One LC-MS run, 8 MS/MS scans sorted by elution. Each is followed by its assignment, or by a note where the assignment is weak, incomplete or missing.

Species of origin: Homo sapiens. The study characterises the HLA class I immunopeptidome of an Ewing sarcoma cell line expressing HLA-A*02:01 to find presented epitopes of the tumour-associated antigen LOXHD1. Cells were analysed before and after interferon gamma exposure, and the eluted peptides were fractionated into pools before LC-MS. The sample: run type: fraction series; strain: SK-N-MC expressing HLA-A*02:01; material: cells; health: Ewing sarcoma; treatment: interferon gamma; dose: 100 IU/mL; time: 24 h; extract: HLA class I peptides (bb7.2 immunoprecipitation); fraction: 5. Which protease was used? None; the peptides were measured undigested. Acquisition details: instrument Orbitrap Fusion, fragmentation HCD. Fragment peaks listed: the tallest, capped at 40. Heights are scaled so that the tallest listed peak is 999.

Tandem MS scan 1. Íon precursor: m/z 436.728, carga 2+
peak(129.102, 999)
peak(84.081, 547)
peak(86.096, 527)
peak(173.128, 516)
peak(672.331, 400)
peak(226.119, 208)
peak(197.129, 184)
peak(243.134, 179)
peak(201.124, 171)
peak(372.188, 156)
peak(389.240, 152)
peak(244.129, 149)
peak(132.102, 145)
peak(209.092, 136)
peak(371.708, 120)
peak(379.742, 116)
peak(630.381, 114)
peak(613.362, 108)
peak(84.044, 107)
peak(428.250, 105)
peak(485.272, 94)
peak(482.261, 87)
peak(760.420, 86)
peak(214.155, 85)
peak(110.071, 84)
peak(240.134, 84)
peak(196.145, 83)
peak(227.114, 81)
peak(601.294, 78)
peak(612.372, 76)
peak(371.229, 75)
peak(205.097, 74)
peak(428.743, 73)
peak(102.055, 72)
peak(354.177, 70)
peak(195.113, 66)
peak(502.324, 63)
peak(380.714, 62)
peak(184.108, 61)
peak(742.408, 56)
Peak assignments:
227.114	y2 +HA
601.294	y6
672.331	y7 +A
201.124	b2 +SI
173.128	a2
86.096	immonium L/I
110.071	immonium H
Suggested sequence: SIASSLSHA - probable
Mods: none
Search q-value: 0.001

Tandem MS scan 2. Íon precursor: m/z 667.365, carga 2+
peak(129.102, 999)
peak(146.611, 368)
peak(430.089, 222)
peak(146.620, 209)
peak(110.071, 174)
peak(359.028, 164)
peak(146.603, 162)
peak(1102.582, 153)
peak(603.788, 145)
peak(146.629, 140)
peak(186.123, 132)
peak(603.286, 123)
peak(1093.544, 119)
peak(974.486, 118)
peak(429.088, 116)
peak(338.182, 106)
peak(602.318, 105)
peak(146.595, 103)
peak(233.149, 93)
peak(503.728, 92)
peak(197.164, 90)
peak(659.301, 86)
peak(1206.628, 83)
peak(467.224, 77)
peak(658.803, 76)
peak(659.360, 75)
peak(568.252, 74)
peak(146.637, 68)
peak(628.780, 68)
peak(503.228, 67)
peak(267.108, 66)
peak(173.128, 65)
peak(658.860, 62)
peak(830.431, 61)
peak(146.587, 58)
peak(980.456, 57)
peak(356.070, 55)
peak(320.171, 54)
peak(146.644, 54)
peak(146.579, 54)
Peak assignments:
233.149	y2 +TL
658.860	p-NH3++
659.360	p-NH3++ iso1
Suggested sequence: KLLEDTESGKTL - uncertain

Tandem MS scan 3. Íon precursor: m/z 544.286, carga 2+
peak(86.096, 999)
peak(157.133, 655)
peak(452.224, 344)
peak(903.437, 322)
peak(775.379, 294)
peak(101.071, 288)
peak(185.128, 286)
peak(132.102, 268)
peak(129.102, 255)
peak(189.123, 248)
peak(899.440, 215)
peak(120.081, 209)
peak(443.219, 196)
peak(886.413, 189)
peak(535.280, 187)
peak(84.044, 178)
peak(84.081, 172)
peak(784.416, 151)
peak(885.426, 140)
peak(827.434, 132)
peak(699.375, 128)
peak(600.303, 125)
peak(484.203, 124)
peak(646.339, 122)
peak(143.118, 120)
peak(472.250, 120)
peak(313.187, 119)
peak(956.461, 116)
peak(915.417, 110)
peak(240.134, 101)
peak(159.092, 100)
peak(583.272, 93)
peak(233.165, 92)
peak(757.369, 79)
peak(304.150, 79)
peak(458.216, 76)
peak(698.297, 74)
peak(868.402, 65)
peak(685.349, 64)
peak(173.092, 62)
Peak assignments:
132.102	y1 +L
189.123	y2 +G
304.150	y3 +D
646.339	y6 +KDV
775.379	y7 +E
903.437	y8 +Q
452.224	y8++
185.128	b2 +AL
313.187	b3 +Q
685.349	b6 +EKD
784.416	b7 +V
899.440	b8 +D
956.461	b9 +G
757.369	y7-H2O
885.426	y8-H2O
886.413	y8-NH3
443.219	y8-H2O++
157.133	a2
535.280	p-H2O++
84.044	immonium E-H2O
84.081	immonium K-NH3
86.096	immonium L/I
101.071	immonium Q
Suggested sequence: ALQEKDVDGL - secure
Mods: none
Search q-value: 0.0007

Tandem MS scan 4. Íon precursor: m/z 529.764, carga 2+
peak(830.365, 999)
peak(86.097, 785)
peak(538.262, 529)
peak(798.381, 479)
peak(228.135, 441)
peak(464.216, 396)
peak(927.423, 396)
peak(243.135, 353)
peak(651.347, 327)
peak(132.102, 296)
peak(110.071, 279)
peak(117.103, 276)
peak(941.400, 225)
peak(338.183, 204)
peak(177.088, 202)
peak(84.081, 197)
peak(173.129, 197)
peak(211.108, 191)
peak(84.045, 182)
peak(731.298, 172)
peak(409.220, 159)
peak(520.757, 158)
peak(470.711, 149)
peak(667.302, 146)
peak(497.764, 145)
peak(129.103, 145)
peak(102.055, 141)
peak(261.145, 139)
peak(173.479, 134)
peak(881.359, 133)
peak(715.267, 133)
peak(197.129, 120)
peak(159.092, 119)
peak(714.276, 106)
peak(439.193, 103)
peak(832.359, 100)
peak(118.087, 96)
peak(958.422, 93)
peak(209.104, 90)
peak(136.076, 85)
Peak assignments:
132.102	y1 +L
261.145	y2 +E
338.183	b3 +SLH
409.220	b4 +A
538.262	b5 +E
651.347	b6 +I
798.381	b7 +M[Oxidation]
927.423	b8 +E
464.216	b8++
243.135	y2-H2O
173.129	a2
497.764	p-CH4SO++
520.757	p-H2O++
209.104	HA internal
84.045	immonium E-H2O
86.097	immonium L/I
102.055	immonium E
110.071	immonium H
Suggested sequence: SLHAEIM[Oxidation]EL - secure
Mods: oxidation on M7
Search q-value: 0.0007

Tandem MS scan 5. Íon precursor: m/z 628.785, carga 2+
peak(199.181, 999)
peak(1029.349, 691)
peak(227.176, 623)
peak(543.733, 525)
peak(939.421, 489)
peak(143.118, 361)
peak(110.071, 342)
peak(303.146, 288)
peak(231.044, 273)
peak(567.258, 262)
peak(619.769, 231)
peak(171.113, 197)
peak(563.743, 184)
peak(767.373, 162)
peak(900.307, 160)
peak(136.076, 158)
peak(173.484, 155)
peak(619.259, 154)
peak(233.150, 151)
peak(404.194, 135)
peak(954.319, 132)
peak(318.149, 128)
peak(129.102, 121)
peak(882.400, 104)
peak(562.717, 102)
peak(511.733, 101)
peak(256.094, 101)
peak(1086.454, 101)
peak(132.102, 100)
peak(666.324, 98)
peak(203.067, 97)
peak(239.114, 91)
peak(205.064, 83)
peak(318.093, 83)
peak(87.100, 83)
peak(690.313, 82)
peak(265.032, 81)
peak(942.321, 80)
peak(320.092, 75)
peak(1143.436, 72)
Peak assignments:
303.146	y2 +HF
404.194	y3 +T
567.258	y4 +Y
666.324	y5 +V
767.373	y6 +T
882.400	y7 +D
939.421	y8 +G
1086.454	y9 +M[Oxidation]
543.733	y9++
171.113	b2 +GL
318.149	b3 +M[Oxidation]
690.313	b7
511.733	y9-CH4SO++
143.118	a2
205.064	M[Oxidation]G internal
239.114	TH internal
320.092	M[Oxidation]GD internal
110.071	immonium H
136.076	immonium Y
Suggested sequence: GLM[Oxidation]GDTVYTHF - secure
Mods: oxidation on M3
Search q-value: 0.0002

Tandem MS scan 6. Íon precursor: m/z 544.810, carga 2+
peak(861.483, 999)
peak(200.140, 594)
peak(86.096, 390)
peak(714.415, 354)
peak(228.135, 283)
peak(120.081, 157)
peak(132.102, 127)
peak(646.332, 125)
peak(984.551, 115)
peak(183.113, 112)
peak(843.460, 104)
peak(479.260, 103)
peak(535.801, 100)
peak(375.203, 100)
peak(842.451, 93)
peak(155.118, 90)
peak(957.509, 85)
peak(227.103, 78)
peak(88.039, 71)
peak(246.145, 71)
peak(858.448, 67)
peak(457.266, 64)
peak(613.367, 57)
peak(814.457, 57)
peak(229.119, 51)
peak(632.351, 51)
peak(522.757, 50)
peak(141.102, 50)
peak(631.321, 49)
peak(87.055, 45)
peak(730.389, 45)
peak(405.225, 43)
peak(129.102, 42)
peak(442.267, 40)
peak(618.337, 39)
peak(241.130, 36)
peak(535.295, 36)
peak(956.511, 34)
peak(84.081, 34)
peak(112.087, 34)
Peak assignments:
132.102	y1 +L
457.266	y4 +PEV
613.367	y5 +R
714.415	y6 +T
861.483	y7 +F
228.135	b2 +NL
375.203	b3 +F
632.351	b5 +TR
858.448	b7 +PE
957.509	b8 +V
479.260	b8++
87.055	a1
200.140	a2
535.801	p-H2O++
227.103	PE internal
229.119	EV internal
405.225	FTR internal
86.096	immonium L/I
112.087	immonium R-NH3
120.081	immonium F
Suggested sequence: NLFTRPEVL - secure
Mods: none
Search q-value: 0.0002

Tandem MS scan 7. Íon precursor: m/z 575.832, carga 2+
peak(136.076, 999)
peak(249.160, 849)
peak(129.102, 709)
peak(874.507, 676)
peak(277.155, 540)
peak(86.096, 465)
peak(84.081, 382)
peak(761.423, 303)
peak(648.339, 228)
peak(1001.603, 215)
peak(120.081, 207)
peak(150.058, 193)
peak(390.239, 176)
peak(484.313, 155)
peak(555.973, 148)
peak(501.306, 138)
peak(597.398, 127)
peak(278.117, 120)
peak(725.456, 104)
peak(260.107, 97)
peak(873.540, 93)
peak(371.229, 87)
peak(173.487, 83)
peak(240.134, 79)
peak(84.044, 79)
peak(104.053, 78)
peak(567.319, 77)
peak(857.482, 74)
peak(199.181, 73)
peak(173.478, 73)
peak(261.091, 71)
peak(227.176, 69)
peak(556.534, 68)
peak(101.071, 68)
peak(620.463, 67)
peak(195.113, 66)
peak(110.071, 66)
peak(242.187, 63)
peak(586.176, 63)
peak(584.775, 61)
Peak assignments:
150.058	y1 +M
278.117	y2 +Q
648.339	y5 +KEL
761.423	y6 +L
874.507	y7 +L
277.155	b2 +YL
390.239	b3 +L
873.540	b7
1001.603	b8 +Q
501.306	b8++
260.107	y2-H2O
261.091	y2-NH3
857.482	y7-NH3
249.160	a2
567.319	p-NH3++
199.181	LL-CO internal
227.176	LL internal
242.187	LK internal
371.229	LKE internal
484.313	LLKE internal
84.044	immonium E-H2O
84.081	immonium K-NH3
86.096	immonium L/I
101.071	immonium Q
104.053	immonium M
136.076	immonium Y
Suggested sequence: YLLLKELQM - secure
Mods: none
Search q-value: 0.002

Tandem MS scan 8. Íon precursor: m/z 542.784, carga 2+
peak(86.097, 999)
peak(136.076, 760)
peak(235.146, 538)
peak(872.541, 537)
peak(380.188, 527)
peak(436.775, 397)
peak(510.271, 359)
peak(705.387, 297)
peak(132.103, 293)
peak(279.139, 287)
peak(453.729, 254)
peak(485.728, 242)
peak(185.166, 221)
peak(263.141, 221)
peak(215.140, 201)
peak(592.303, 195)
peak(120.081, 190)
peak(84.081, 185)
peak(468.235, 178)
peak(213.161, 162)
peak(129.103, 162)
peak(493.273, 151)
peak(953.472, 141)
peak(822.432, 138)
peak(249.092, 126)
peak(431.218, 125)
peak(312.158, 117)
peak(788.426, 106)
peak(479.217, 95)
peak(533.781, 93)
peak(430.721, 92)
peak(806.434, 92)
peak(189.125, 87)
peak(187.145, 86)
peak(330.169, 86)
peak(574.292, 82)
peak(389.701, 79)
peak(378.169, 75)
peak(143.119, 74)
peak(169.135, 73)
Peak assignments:
132.103	y1 +L
279.139	y2 +M[Oxidation]
380.188	y3 +T
493.273	y4 +L
822.432	y7 +DTL
263.141	b2 +YV
378.169	b3 +D
479.217	b4 +T
592.303	b5 +L
705.387	b6 +L
806.434	b7 +T
953.472	b8 +M[Oxidation]
215.140	y2-CH4SO
574.292	b5-H2O
788.426	b7-H2O
235.146	a2
533.781	p-H2O++
249.092	TM[Oxidation] internal
312.158	DTL-H2O internal
330.169	DTL internal
86.097	immonium L/I
136.076	immonium Y
Suggested sequence: YVDTLLTM[Oxidation]L - secure
Mods: oxidation on M8
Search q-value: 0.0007